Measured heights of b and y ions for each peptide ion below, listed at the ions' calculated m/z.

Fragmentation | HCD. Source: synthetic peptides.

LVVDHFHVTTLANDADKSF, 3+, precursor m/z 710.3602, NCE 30
166.086 [16][y1+]  213.160 [100][b2+]
253.118 [34][y2+]  381.213 [28][y3+]
424.724 [63][b7++]  474.259 [24][b8++]
496.240 [25][y4+]  524.782 [46][b9++]
564.314 [12][b5+]  575.306 [56][b10++]
631.848 [28][b11++]  667.367 [20][b12++]
682.304 [25][y6+]  711.382 [19][b6+]
724.388 [12][b13++]  781.902 [15][b14++]
796.347 [49][y7+]  817.420 [10][b15++]
848.441 [48][b7+]  851.913 [12][y15++]
867.384 [66][y8+]  874.934 [10][b16++]
909.426 [12][y16++]  947.510 [26][b8+]
958.961 [55][y17++]  980.468 [17][y9+]
1008.495 [18][y18++]  1081.516 [22][y10+]
1182.564 [26][y11+]

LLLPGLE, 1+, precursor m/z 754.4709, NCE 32
148.060 [3][y1+]  227.175 [14][b2+]
261.145 [9][y2+]  318.166 [5][y3+]
340.259 [2][b3+]  415.219 [100][y4+]
494.334 [4][b5+]  528.303 [12][y5+]
607.418 [1][b6+]

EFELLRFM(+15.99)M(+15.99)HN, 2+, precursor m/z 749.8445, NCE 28
133.061 [8][y1+]  270.120 [88][y2+]
277.118 [39][b2+]  406.161 [67][b3+]
417.155 [32][y3+]  490.726 [9][y7++]
519.245 [27][b4+]  547.268 [35][y8++]
564.190 [12][y4+]  611.789 [38][y9++]
615.288 [11][b9++]  632.329 [8][b5+]
683.818 [100][b10++]  685.323 [48][y10++]
711.259 [29][y5+]  788.430 [41][b6+]
867.360 [31][y6+]  935.499 [22][b7+]
980.444 [27][y7+]  1082.534 [41][b8+]
1093.528 [20][y8+]  1222.571 [14][y9+]
1229.569 [43][b9+]

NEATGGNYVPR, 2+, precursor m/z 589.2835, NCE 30
175.119 [46][y1+]  244.093 [72][b2+]
272.172 [71][y2+]  315.130 [40][b3+]
371.240 [15][y3+]  416.178 [8][b4+]
534.303 [11][y4+]  648.346 [13][y5+]
705.368 [21][y6+]  762.389 [91][y7+]
863.437 [100][y8+]  934.474 [100][y9+]

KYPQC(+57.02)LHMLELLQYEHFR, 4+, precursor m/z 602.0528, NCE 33
175.119 [100][y1+]  230.127 [18][y3++]
292.166 [39][b2+]  322.187 [36][y2+]
376.180 [21][y5++]  440.209 [14][y6++]
459.246 [68][y3+]  464.229 [21][b7++]
496.751 [14][y7++]  517.277 [4][b4+]
529.749 [21][b8++]  553.293 [11][y8++]
586.291 [18][b9++]  588.289 [57][y4+]
617.814 [4][y9++]  650.812 [68][b10++]
705.349 [46][y16+++]  707.354 [36][b11++]
739.877 [7][y11++]  751.352 [86][y5+]
763.897 [11][b12++]  790.392 [14][b6+]
808.406 [11][y12++]  879.411 [57][y6+]
944.964 [11][y14++]  992.495 [21][y7+]
1105.579 [11][y8+]

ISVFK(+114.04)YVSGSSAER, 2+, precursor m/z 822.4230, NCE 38
175.119 [15][y1+]  201.123 [12][b2+]
300.192 [4][b3+]  304.162 [2][y2+]
375.199 [2][y3+]  447.260 [1][b4+]
462.231 [3][y4+]  549.263 [3][y5+]
599.297 [1][y10++]  606.284 [18][y6+]
672.831 [1][y11++]  689.398 [2][b5+]
693.316 [59][y7+]  792.385 [53][y8+]
955.448 [100][y9+]  1197.586 [30][y10+]
1344.654 [20][y11+]  1443.723 [3][y12+]
1530.755 [1][y13+]

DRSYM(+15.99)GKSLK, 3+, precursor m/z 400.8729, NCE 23
147.113 [56][y1+]  238.166 [3][y4++]
260.197 [3][y2+]  266.676 [10][y5++]
272.135 [11][b2+]  335.137 [24][b5++]
340.194 [20][y6++]  347.229 [27][y3+]
359.167 [18][b3+]  427.695 [17][b7++]
465.242 [13][y8++]  471.211 [46][b8++]
475.324 [8][y4+]  522.231 [100][b4+]
527.753 [90][b9++]  532.345 [65][y5+]
669.266 [18][b5+]  726.288 [15][b6+]
854.383 [11][b7+]

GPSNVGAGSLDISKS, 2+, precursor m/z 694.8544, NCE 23
155.081 [6][b2+]  234.145 [12][y2+]
242.114 [8][b3+]  321.177 [31][y3+]
356.156 [13][b4+]  434.261 [12][y4+]
455.225 [46][b5+]  512.246 [5][b6+]
549.288 [10][y5+]  583.283 [7][b7+]
617.817 [2][y13++]  640.305 [2][b8+]
642.333 [6][b14++]  662.372 [4][y6+]
666.344 [7][y14++]  727.337 [2][b9+]
749.404 [6][y7+]  806.425 [27][y8+]
840.421 [3][b10+]  877.463 [13][y9+]
934.484 [100][y10+]  955.448 [8][b11+]
1033.552 [14][y11+]  1068.532 [10][b12+]
1147.595 [6][y12+]  1155.564 [10][b13+]
1234.627 [7][y13+]

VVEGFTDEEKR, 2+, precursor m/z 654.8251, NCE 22
175.119 [6][y1+]  199.144 [43][b2+]
303.214 [17][y2+]  328.187 [12][b3+]
385.208 [4][b4+]  432.257 [4][y3+]
462.725 [1][y7++]  491.235 [18][y8++]
532.277 [7][b5+]  555.757 [100][y9++]
561.299 [9][y4+]  605.291 [29][y10++]
633.324 [6][b6+]  676.326 [10][y5+]
748.351 [4][b7+]  777.374 [26][y6+]
877.394 [3][b8+]  924.442 [11][y7+]
981.464 [37][y8+]  1006.436 [8][b9+]
1110.506 [57][y9+]  1134.531 [3][b10+]

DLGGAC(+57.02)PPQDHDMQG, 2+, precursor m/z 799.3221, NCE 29
204.098 [5][y2+]  229.118 [8][b2+]
286.140 [3][b3+]  343.161 [8][b4+]
414.198 [22][b5+]  512.711 [5][y9++]
574.229 [11][b6+]  587.224 [4][y5+]
592.727 [8][y10++]  685.267 [4][y13++]
702.251 [3][y6+]  927.362 [13][y8+]
1024.415 [100][y9+]  1184.446 [14][y10+]
1255.483 [3][y11+]  1312.505 [2][y12+]
1369.526 [4][y13+]